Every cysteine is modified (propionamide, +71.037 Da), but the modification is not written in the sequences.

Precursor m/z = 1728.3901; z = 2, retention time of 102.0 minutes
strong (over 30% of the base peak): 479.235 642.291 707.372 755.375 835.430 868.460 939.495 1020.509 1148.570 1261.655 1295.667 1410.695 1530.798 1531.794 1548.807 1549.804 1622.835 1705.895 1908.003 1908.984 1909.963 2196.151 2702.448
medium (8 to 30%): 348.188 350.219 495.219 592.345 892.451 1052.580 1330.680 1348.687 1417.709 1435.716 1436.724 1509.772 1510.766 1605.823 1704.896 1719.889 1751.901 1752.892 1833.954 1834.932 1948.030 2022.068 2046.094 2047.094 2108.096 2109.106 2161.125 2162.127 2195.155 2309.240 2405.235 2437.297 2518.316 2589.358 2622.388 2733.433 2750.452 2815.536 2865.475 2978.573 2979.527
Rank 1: IVHELDQGQQLSSIGVELVDNELAILYMNSK - 0.99
Error: +0.1 ppm
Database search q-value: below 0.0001
Organism: Homo sapiens
Neutral mass: 3454.766 Da
What each peak is: 348.188 y3, 350.219 b3, 479.235 y4, 495.219 HELD internal, 592.345 b5, 642.291 y5, 707.372 b6, 755.375 y6, 835.430 b7, 868.460 y7, 892.451 b8, 939.495 y8, 1020.509 b9, 1052.580 y9, 1148.570 b10, 1261.655 b11, 1295.667 y11, 1330.680 b12-H2O, 1348.687 b12, 1410.695 y12, 1417.709 b13-H2O, 1435.716 b13, 1436.724 b13 isotope, 1509.772 y13, 1510.766 y13 isotope, 1530.798 b14-H2O, 1531.794 b14-NH3, 1548.807 b14, 1549.804 b14 isotope, 1605.823 b15, 1622.835 y14, 1704.896 b16, 1705.895 b16 isotope, 1719.889 parent-NH3++, 1751.901 y15, 1752.892 y15 isotope, 1833.954 b17, 1908.003 y17, 2046.094 b19, 2047.094 b19 isotope, 2108.096 y19, 2109.106 y19 isotope, 2161.125 b20, 2162.127 b20 isotope, 2195.155 y20, 2196.151 y20 isotope

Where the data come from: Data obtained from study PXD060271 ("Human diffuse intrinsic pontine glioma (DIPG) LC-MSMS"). organism=Homo sapiens. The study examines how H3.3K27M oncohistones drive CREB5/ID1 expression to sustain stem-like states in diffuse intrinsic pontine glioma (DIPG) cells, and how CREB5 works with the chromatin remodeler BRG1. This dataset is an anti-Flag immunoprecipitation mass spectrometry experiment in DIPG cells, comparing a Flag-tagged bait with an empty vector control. Proteolysis: trypsin. Acquired on Q Exactive HF with HCD.